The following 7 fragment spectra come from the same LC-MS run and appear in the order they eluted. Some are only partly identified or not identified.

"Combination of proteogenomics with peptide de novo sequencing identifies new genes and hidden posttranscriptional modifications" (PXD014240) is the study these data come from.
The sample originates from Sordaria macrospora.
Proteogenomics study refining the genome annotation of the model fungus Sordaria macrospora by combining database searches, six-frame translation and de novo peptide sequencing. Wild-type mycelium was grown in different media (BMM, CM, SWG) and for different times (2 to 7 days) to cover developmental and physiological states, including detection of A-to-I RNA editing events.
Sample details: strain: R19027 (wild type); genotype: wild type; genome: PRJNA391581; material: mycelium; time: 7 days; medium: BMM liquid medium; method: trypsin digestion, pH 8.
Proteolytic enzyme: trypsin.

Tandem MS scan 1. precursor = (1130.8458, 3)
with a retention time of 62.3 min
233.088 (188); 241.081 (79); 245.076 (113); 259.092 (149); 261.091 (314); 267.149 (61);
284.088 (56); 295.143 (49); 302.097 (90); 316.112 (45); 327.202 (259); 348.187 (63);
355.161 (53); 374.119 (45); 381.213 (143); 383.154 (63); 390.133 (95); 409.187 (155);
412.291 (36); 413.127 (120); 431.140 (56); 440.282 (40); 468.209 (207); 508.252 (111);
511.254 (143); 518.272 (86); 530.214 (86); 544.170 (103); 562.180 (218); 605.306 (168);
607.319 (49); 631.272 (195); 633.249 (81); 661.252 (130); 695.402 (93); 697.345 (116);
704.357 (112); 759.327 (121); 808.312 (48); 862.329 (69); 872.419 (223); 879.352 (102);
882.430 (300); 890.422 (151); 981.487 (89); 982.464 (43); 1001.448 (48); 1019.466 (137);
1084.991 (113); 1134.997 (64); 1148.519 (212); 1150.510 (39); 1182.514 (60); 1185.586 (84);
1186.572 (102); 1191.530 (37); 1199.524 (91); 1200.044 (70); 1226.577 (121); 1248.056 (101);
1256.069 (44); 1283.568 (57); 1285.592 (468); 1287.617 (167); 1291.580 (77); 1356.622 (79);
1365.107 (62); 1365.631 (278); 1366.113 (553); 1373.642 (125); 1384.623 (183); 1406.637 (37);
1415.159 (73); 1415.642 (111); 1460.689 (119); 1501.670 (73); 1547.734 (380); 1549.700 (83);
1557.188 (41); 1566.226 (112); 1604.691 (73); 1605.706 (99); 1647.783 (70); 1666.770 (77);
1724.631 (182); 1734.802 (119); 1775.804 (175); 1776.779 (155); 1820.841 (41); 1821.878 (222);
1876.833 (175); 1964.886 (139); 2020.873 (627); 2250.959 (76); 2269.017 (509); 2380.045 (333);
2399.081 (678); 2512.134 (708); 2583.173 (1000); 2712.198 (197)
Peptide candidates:
#1 MEEGDVFAIETFGSTGNGYVHEEGEVSHYAK as its M+1 isotope: fairly high
Labelled peaks:
ion	m/z
b_2	261.091
int(EGD-H2O)	284.088
int(EGD)	302.097
int(EEG)	316.112
y_3	381.213
b_3	390.133
int(EEGD)	431.140
y_4	518.272
b_5-H2O	544.170
b_5	562.180
y_5	605.306
a_6	633.249
b_6	661.252
b_7	808.312
y_8-H2O	872.419
b_8	879.352
y_8	890.422
y_9	1019.466
y_21++	1134.997
y_10	1148.519
y_22++	1199.524
y_23++	1256.069
y_11	1285.592
y_24++	1291.580
y_25-NH3++	1356.622
y_25++	1365.107
y_12	1384.623
y_13	1547.734
y_16	1775.804
y_17	1876.833
y_19	2020.873
y_21	2269.017
y_22-H2O	2380.045
y_25-NH3	2712.198

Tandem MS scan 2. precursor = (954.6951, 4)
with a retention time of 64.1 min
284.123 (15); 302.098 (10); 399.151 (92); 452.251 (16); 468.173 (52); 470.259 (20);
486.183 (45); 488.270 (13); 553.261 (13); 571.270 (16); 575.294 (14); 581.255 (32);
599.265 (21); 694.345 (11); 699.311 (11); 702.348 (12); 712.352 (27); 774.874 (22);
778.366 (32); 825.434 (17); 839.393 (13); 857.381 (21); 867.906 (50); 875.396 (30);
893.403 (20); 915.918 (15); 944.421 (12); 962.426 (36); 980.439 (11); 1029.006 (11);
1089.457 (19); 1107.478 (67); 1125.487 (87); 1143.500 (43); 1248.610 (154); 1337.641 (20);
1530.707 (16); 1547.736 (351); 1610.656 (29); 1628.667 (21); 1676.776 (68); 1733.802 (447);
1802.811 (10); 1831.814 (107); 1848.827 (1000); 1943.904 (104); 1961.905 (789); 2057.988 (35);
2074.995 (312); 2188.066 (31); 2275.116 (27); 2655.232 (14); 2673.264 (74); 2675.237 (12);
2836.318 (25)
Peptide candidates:
#1 TLTTASC(cam)SASYPEGDSLLLN(deam)GEPSDVSGARPQAC(cam)FR: low
Labelled peaks:
ion	m/z
int(PEG)	284.123
int(EGD)	302.098
int(PEGD)	399.151
b_5-H2O	470.259
int(PEGDS)	486.183
b_5	488.270
y_4	553.261
b_6	575.294
int(PEGDSL)	599.265
y_6	778.366
b_9-H2O	875.396
b_9	893.403
y_17-H2O++	915.918
b_10-H2O	962.426
b_10	980.439
y_19-H2O++	1029.006
b_11-H2O	1125.487
b_11	1143.500
y_11	1248.610
y_14-NH3	1530.707
y_14	1547.736
b_16-H2O	1610.656
b_16	1628.667
y_15	1676.776
y_16	1733.802
y_17-NH3	1831.814
y_17	1848.827
y_18-H2O	1943.904
y_18	1961.905
y_19-NH3	2057.988
y_19	2074.995
y_20	2188.066
y_21	2275.116
y_25-H2O	2655.232
y_25	2673.264
y_26	2836.318

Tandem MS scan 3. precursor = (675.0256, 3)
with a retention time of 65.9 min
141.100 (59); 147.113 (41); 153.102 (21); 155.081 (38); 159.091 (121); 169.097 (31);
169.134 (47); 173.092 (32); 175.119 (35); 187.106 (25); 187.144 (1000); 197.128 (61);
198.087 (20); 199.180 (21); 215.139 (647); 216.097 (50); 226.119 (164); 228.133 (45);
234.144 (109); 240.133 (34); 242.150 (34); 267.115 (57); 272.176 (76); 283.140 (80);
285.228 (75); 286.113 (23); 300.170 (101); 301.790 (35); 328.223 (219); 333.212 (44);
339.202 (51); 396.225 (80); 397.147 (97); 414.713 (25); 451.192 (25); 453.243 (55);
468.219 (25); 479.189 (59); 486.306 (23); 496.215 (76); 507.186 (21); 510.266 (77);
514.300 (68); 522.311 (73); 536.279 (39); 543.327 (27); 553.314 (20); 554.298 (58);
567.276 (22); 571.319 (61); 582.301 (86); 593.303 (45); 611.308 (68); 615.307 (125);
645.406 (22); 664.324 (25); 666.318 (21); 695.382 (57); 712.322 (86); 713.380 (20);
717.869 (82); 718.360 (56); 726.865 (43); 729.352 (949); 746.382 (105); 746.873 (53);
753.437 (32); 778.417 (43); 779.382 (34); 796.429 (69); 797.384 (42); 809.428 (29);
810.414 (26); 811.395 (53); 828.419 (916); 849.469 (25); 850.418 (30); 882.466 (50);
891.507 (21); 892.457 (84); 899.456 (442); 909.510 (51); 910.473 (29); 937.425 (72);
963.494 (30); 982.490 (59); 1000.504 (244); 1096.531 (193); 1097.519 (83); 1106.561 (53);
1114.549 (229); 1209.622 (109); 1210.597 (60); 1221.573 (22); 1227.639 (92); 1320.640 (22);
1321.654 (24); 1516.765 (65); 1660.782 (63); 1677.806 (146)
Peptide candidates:
#1 TILWGPQLNTAVNN(-nh3)GQVSK: low
#2 TILWGPQLNTAVNNGQ(-nh3)VSK: very low
#3 TILWGPQLNTAVN(-nh3)NGQVSK: very low
The fragments leave the site open.
Labelled peaks (best match):
ion	m/z
y_1	147.113
int(GP)	155.081
immonium W	159.091
int(VS-H2O)	169.097
int(TA)	173.092
int(VS)	187.106
a_2	187.144
b_2-H2O	197.128
int(NT-H2O)	198.087
b_2	215.139
int(NT)	216.097
int(PQ)	226.119
int(LN)	228.133
y_2	234.144
int(QL)	242.150
int(LW-CO)	272.176
int(GPQ)	283.140
int(LW)	300.170
b_3	328.223
y_3	333.212
int(PQL)	339.202
int(GPQL)	396.225
int(NN(-nh3)GQ)	397.147
y_8++	414.713
int(PQLN)	453.243
a_4	486.306
b_4	514.300
a_5	543.327
b_5-H2O	553.314
b_5	571.319
y_6	615.307
y_7-NH3	712.322
y_14-H2O++	717.869
y_14-NH3++	718.360
y_14++	726.865
y_7	729.352
y_15-H2O++	746.382
y_15-NH3++	746.873
b_7-H2O	778.417
b_7	796.429
y_8-H2O	810.414
y_8-NH3	811.395
y_8	828.419
b_8-H2O	891.507
y_9	899.456
b_8	909.510
y_10-H2O	982.490
y_10	1000.504
y_11-H2O	1096.531
y_11-NH3	1097.519
y_11	1114.549
y_12-H2O	1209.622
y_12-NH3	1210.597
y_12	1227.639

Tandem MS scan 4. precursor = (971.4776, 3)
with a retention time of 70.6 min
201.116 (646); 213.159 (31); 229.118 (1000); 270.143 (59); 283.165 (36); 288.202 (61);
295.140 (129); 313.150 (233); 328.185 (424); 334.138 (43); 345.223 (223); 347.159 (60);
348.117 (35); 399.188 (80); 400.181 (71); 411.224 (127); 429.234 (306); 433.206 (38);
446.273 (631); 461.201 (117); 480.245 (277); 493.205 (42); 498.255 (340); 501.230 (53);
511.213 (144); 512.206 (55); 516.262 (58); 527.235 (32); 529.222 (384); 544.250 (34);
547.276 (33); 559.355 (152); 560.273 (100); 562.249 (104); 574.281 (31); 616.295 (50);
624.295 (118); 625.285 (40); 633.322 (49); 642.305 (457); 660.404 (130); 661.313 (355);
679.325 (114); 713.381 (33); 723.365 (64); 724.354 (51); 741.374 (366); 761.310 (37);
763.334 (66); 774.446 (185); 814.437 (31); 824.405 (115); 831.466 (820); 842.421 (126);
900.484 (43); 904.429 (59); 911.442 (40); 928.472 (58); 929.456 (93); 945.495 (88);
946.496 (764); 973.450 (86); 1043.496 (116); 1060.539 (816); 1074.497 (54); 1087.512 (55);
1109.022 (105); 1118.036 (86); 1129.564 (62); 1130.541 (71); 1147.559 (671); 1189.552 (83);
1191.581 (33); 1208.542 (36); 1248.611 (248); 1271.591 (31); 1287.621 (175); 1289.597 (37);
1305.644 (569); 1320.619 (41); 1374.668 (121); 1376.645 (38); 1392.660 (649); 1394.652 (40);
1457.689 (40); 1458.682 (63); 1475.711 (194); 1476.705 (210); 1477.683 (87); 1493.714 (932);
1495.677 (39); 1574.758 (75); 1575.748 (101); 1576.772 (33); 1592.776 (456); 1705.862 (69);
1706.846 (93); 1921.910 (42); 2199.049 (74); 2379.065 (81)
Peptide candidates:
#1 DLVTSYPSQSEIVTSGTSNN(deam)GNTITGIR: high
Labelled peaks:
ion	m/z
int(LV)	213.159
b_2	229.118
y_2	288.202
int(PSQ-H2O)	295.140
int(PSQ)	313.150
b_3	328.185
y_3	345.223
int(PSQS)	400.181
b_4-H2O	411.224
b_4	429.234
y_4	446.273
b_5-H2O	498.255
b_5	516.262
int(PSQSE)	529.222
y_5	559.355
y_11++	574.281
y_12-NH3++	616.295
int(PSQSEI)	642.305
y_6	660.404
b_6-H2O	661.313
b_6	679.325
y_7	774.446
y_8-NH3	814.437
y_8	831.466
y_9-H2O	928.472
y_9-NH3	929.456
y_9	946.496
b_9-H2O	973.450
y_10-NH3	1043.496
y_10	1060.539
y_22-NH3++	1109.022
y_11-H2O	1129.564
y_11-NH3	1130.541
y_11	1147.559
b_11-H2O	1189.552
y_12	1248.611
y_13-H2O	1287.621
y_13	1305.644
b_12	1320.619
y_14-H2O	1374.668
y_14	1392.660
y_15-H2O	1475.711
y_15-NH3	1476.705
y_15	1493.714
y_16-H2O	1574.758
y_16-NH3	1575.748
y_16	1592.776
y_17	1705.862
y_19	1921.910

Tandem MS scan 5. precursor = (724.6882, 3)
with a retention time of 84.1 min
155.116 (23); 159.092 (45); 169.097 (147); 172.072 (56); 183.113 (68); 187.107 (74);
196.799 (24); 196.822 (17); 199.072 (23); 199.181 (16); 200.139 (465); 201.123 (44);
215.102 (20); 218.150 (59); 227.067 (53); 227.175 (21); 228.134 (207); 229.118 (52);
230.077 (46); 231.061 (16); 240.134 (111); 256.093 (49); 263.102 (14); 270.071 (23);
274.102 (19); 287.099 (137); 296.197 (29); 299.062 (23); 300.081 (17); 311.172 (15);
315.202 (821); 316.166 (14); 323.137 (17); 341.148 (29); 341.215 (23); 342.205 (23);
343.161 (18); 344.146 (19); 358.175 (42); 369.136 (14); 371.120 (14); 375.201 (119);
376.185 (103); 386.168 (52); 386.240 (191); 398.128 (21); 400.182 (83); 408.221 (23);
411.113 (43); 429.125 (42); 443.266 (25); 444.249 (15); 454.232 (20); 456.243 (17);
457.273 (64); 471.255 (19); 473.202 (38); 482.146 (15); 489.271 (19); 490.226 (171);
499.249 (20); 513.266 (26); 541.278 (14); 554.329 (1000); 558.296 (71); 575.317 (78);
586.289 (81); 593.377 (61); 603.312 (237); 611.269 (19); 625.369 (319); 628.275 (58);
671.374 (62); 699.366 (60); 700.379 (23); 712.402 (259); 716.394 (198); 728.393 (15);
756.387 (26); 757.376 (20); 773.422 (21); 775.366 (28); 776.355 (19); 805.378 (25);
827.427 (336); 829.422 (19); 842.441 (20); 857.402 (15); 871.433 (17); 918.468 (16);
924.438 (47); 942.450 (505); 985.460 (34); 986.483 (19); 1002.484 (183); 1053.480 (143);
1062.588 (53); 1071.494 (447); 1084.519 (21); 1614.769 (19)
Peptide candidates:
#1 NLFDLLGNDVEDN(deam)SAPAAPAK: high
Labelled peaks:
ion	m/z
int(AP)	169.097
int(GN)	172.072
int(DV-CO)	187.107
int(LL-CO)	199.181
a_2	200.139
y_2-NH3	201.123
int(DV)	215.102
y_2	218.150
int(LL)	227.175
b_2	228.134
int(DL)	229.118
int(ND)	230.077
int(DN(deam))	231.061
int(APA)	240.134
int(N(deam)SA-H2O)	256.093
int(FD)	263.102
int(N(deam)SA)	274.102
int(GND)	287.099
int(APAA)	311.172
y_3	315.202
int(DLL)	342.205
int(DVE)	344.146
b_3-NH3	358.175
b_3	375.201
int(LFD)	376.185
int(GNDV)	386.168
y_4	386.240
int(LGND)	400.182
int(PAAPA)	408.221
y_5	457.273
b_4-NH3	473.202
int(LFDL)	489.271
b_4	490.226
y_6	554.329
a_5	575.317
b_5-NH3	586.289
b_5	603.312
y_7	625.369
b_6-NH3	699.366
y_8	712.402
b_6	716.394
b_7-NH3	756.387
b_7	773.422
y_16-H2O++	776.355
y_9	827.427
y_10-H2O	924.438
y_10	942.450
b_9-NH3	985.460
b_9	1002.484
y_11-H2O	1053.480
y_11	1071.494
b_10-NH3	1084.519

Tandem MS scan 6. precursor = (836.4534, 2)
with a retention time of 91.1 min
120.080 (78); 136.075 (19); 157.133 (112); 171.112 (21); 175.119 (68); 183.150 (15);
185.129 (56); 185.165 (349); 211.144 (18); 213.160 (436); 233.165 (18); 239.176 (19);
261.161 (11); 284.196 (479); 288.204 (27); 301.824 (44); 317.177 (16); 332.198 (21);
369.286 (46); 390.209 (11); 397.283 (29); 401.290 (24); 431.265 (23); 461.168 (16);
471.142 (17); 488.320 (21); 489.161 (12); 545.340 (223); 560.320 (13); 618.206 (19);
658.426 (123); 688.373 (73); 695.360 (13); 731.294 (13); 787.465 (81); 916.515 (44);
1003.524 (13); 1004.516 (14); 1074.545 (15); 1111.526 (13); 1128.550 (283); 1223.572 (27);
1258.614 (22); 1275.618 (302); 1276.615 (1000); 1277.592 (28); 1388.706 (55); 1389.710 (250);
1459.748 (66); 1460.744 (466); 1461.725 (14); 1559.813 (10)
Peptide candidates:
#1 LVALFD(-h2o)DEEIGSLLR: low
#2 LVALFDD(-h2o)EEIGSLLR: low
The fragments leave the site open.
Labelled peaks (best match):
ion	m/z
immonium F	120.080
int(AL-CO)	157.133
int(VA)	171.112
y_1	175.119
int(AL)	185.129
a_2	185.165
b_2	213.160
int(LF-CO)	233.165
int(LF)	261.161
b_3	284.196
y_2	288.204
int(ALF)	332.198
a_4	369.286
b_4	397.283
y_3	401.290
int(VALF)	431.265
y_4	488.320
int(FD(-h2o)DE)	489.161
y_5	545.340
y_6	658.426
y_7	787.465
y_8	916.515
y_10-NH3	1111.526
y_10	1128.550
y_11-NH3	1258.614
y_11	1275.618
y_12	1388.706
y_13	1459.748

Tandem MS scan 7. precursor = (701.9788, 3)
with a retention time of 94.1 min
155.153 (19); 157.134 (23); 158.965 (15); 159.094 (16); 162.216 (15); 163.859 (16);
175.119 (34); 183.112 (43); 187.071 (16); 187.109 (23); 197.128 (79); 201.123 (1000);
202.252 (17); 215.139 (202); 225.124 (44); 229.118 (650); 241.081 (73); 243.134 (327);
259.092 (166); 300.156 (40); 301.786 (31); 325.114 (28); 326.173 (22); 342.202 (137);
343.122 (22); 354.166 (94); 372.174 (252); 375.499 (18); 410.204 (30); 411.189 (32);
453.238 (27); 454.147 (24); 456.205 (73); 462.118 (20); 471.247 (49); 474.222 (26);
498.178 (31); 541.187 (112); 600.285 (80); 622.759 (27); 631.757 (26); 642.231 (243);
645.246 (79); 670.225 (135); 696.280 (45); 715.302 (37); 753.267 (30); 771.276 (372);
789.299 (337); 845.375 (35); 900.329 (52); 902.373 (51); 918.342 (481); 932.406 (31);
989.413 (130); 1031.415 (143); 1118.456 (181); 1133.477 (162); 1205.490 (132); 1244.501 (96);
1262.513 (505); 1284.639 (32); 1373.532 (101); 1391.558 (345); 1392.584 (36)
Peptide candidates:
#1 DLLEEIEGSSLFTSC(gsh)R: fairly high
Labelled peaks:
ion	m/z
y_1	175.119
int(EG)	187.071
a_2	201.123
int(LE-CO)	215.139
int(LE-H2O)	225.124
b_2	229.118
int(EE-H2O)	241.081
int(LE)	243.134
int(EE)	259.092
int(IEG)	300.156
b_3	342.202
int(LEE-H2O)	354.166
int(LEE)	372.174
b_4-H2O	453.238
b_4	471.247
b_5	600.285
y_9-H2O++	622.759
y_9++	631.757
y_3	670.225
y_10++	696.280
y_4-H2O	753.267
y_4	771.276
y_5-H2O	900.329
y_5	918.342
y_6	1031.415
y_7	1118.456
y_8	1205.490
y_9-H2O	1244.501
y_9	1262.513
y_10-H2O	1373.532
y_10	1391.558